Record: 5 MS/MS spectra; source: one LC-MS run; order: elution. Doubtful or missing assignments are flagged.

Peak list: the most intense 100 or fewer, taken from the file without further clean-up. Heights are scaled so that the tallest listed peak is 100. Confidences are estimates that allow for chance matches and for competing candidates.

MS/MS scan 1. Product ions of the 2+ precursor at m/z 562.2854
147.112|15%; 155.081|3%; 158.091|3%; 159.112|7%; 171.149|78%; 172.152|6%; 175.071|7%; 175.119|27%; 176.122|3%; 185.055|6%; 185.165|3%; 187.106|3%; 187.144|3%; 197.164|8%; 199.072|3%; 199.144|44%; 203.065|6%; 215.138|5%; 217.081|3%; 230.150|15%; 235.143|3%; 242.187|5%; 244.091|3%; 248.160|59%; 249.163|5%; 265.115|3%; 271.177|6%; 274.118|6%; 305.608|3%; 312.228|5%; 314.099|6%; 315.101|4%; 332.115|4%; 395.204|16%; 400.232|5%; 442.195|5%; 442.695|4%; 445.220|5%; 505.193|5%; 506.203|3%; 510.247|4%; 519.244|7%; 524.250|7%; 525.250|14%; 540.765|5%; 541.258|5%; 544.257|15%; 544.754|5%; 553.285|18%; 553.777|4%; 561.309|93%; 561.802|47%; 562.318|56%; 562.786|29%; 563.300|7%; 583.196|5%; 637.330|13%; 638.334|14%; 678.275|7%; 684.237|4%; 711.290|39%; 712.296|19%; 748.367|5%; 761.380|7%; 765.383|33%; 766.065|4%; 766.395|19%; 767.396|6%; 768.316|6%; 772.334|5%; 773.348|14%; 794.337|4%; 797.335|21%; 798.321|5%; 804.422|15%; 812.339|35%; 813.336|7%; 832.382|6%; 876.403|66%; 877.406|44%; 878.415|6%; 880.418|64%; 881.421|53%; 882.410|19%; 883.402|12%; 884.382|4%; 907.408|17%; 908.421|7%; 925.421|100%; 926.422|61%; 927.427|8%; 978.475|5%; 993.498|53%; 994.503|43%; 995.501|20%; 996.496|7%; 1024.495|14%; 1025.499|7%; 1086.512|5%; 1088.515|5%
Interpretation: VVLTPNDDTK and a sodium ion in place of a proton (+21.982 Da), position not fixed by the fragments
Confidence: good, 90%
Close rivals: nothing close
Protein: Large ribosomal subunit protein uL6 (rplF, Q6MJ27)
Measured neutral mass: 1122.556 Da
Annotation:
* 147.112 = y1
* 171.149 = a2
* 172.152 = a2 13C
* 187.144 = int(LT-CO)
* 199.072 = int(DT-H2O)
* 199.144 = b2
* 215.138 = int(LT)
* 217.081 = int(DT)
* 230.150 = y2-H2O
* 248.160 = y2
* 249.163 = y2 13C
* 312.228 = b3
* 711.290 = y6
* 712.296 = y6 13C
* 761.380 = b7
* 812.339 = y7
* 813.336 = y7 13C
* 876.403 = b8
* 877.406 = b8 13C
* 878.415 = b8 13C2
* 907.408 = y8-H2O
* 925.421 = y8
* 926.422 = y8 13C
* 927.427 = y8 13C2
* 1024.495 = y9
* 1025.499 = y9 13C

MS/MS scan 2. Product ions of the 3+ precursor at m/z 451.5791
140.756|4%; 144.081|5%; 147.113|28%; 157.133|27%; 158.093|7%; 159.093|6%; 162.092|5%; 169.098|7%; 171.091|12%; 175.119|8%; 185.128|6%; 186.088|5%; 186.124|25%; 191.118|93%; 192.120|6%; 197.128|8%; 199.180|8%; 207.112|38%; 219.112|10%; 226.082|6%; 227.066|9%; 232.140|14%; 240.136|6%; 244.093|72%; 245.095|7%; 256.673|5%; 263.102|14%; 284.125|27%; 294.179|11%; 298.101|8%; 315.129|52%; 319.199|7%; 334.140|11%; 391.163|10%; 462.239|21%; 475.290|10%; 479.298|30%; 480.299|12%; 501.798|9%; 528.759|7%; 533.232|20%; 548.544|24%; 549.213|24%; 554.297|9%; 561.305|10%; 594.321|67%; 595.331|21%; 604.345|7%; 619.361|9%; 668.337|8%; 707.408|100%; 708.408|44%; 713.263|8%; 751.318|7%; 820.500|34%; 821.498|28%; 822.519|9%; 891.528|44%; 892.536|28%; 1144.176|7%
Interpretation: AFDQAIIDK(cam)FK
Confidence: fair, 75%
Close rivals: nothing close
Measured neutral mass: 1351.715 Da
Annotation:
* 147.113 = y1
* 157.133 = int(AI-CO)
* 185.128 = int(AI)
* 191.118 = a2
* 192.120 = a2 13C
* 219.112 = b2
* 244.093 = int(DQ)
* 245.095 = int(DQ) 13C
* 263.102 = int(FD)
* 294.179 = y2
* 315.129 = int(DQA)
* 334.140 = b3
* 391.163 = int(FDQ)
* 479.298 = y3
* 480.299 = y3 13C
* 533.232 = b5
* 561.305 = int(IDK(cam)F)
* 594.321 = y4
* 707.408 = y5
* 708.408 = y5 13C
* 820.500 = y6
* 821.498 = y6 13C
* 891.528 = y7
* 892.536 = y7 13C

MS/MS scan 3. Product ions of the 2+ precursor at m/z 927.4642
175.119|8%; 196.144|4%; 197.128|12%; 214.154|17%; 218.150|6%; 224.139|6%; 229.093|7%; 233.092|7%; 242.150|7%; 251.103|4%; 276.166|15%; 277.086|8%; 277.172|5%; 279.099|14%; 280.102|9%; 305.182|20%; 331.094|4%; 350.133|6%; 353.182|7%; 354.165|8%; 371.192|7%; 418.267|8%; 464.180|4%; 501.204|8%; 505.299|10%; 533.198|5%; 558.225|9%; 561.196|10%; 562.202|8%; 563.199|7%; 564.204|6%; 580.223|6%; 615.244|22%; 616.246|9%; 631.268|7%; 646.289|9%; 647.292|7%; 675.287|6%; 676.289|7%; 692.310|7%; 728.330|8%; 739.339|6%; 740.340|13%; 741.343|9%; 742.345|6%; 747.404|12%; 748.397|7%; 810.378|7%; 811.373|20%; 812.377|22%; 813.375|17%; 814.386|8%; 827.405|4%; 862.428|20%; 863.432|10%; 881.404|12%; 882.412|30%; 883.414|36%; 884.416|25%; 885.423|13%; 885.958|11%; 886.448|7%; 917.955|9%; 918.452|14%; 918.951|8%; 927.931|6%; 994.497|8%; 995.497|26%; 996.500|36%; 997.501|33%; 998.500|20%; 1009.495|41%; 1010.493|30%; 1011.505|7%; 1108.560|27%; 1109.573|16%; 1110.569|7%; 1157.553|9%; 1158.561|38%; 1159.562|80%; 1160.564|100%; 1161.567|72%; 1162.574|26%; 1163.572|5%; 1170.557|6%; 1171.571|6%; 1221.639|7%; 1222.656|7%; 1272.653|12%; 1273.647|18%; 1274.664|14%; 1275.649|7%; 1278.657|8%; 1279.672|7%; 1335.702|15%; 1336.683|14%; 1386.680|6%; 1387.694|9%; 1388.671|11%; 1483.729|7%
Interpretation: QLEM(ox)GGLVFDNQSLSAK selected as M+1
Confidence: firm, 99%
Close rivals: nothing close
Mods: oxidation on M4
Calculated mass: 1851.9037 Da
Share of listed intensity explained: 27%
Protein: Uncharacterized protein (Bd0498, Q6MQH0)
Measured neutral mass: 1852.914 Da (M+1 peak)
Residues whose order the peaks leave open: Q1-L2, N11-Q12, A16-K17
Annotation:
* 214.154 = a2
* 218.150 = y2
* 224.139 = b2-H2O
* 242.150 = b2
* 305.182 = y3
* 353.182 = b3-H2O
* 354.165 = b3-NH3
* 371.192 = b3
* 418.267 = y4
* 501.204 = b4-NH3
* 505.299 = y5
* 558.225 = b5-NH3
* 615.244 = b6-NH3
* 616.246 = b6-NH3 13C
* 728.330 = b7-NH3
* 747.404 = y7
* 827.405 = b8-NH3
* 862.428 = y8
* 863.432 = y8 13C
* 917.955 = precursor-H2O^2
* 918.452 = precursor-NH3^2
* 918.951 = precursor-NH3^2 13C
* 1009.495 = y9
* 1010.493 = y9 13C
* 1011.505 = y9 13C2
* 1108.560 = y10
* 1109.573 = y10 13C
* 1110.569 = y10 13C2
* 1221.639 = y11
* 1278.657 = y12
* 1335.702 = y13

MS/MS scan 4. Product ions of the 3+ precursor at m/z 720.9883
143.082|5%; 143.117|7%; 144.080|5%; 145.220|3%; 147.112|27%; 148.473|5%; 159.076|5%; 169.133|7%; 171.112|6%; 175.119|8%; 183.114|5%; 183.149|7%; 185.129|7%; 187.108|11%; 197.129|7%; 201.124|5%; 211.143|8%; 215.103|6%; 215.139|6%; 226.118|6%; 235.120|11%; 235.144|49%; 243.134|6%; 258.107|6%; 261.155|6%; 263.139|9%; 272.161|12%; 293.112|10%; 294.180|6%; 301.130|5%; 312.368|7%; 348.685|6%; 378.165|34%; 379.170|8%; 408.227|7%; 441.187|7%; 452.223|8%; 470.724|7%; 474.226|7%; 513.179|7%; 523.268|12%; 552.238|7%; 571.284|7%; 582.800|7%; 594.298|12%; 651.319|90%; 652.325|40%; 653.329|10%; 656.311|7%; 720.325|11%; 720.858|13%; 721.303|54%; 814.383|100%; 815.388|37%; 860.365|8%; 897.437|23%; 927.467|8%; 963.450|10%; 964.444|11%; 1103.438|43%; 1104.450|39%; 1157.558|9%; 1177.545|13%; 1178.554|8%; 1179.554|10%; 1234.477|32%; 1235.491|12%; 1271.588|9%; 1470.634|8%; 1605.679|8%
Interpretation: SFIHDMEN(deam)GAMIYGAAYNR
Confidence: good, 90%
Close rivals: nothing close
Mods: deamidation on N8
Calculated mass: 2159.9405 Da
Share of listed intensity explained: 45%
Protein: Phospholipase (B9G79_11260, A0A1Z3N9F4)
Measured neutral mass: 2159.943 Da
Residues whose order the peaks leave open: S1-H4, D5-E7, N8-A10, Y17-N18
Annotation:
* 143.082 = int(AA)
* 175.119 = y1
* 243.134 = b4^2
* 452.223 = y3
* 513.179 = int(HDME)
* 523.268 = y4
* 594.298 = y5
* 651.319 = y6
* 652.325 = y6 13C
* 653.329 = y6 13C2
* 814.383 = y7
* 815.388 = y7 13C
* 860.365 = b7
* 927.467 = y8
* 1103.438 = b10
* 1104.450 = b10 13C
* 1234.477 = b11

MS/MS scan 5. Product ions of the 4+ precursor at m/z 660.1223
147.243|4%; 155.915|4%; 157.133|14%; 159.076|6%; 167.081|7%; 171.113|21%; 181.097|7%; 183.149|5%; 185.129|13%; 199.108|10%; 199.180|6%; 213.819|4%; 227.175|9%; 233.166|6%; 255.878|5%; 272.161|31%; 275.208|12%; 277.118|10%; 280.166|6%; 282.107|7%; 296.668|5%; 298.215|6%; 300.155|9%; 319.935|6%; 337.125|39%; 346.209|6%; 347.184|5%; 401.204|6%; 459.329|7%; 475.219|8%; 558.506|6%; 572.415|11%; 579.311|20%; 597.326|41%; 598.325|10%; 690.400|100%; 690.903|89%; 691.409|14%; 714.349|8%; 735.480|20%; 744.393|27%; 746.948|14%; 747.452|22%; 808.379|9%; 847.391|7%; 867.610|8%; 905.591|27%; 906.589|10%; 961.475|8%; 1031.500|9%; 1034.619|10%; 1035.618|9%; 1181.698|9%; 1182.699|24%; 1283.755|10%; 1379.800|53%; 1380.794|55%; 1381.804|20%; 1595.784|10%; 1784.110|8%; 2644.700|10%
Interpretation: LADPSLFESAIIPTFEGLYIALKK selected as M+1
Confidence: firm, 99%
Close rivals: nothing close
Mods: none
Calculated mass: 2635.4513 Da
Share of listed intensity explained: 80%
Protein: O-methyltransferase (Bd0381, Q6MQS9)
Measured neutral mass: 2636.460 Da (M+1 peak)
Residues whose order the peaks leave open: L1-A2, P4-L6, E8-A10, P13-T14, G17-L18, A21-L22
Annotation:
* 157.133 = a2
* 159.076 = int(SA)
* 171.113 = int(GL)
* 181.097 = int(PT-H2O)
* 185.129 = b2
* 199.108 = int(PT)
* 199.180 = int(II-CO)
* 227.175 = int(II)
* 272.161 = a3
* 275.208 = y2
* 277.118 = int(FE)
* 298.215 = int(AII)
* 300.155 = b3
* 401.204 = int(ESAI)
* 459.329 = y4
* 475.219 = int(PTFE)
* 572.415 = y5
* 579.311 = b6-H2O
* 597.326 = b6
* 598.325 = b6 13C
* 690.400 = y12^2
* 690.903 = y12^2 13C
* 691.409 = y12^2 13C2
* 735.480 = y6
* 744.393 = b7
* 746.948 = y13^2
* 747.452 = y13^2 13C
* 905.591 = y8
* 906.589 = y8 13C
* 1031.500 = b10
* 1034.619 = y9
* 1035.618 = y9 13C
* 1181.698 = y10
* 1182.699 = y10 13C
* 1379.800 = y12
* 1380.794 = y12 13C
* 1381.804 = y12 13C2

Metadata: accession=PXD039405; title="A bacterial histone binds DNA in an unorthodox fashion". Whole cell extracts or sucrose-gradient fractions digested with LysC/trypsin (iST PreOmics kit); nano-LC C18 with DMSO/formic acid gradients; data-dependent positive mode on Q Exactive (HCD) or LTQ Orbitrap Velos (CID); MaxQuant label-free quantification. The sample: organism: Bdellovibrio bacteriovorus; material: cells; extract: whole cell extract; method: Q Exactive, HCD, 120 min gradient. Enzyme: trypsin. The data were collected using HCD fragmentation.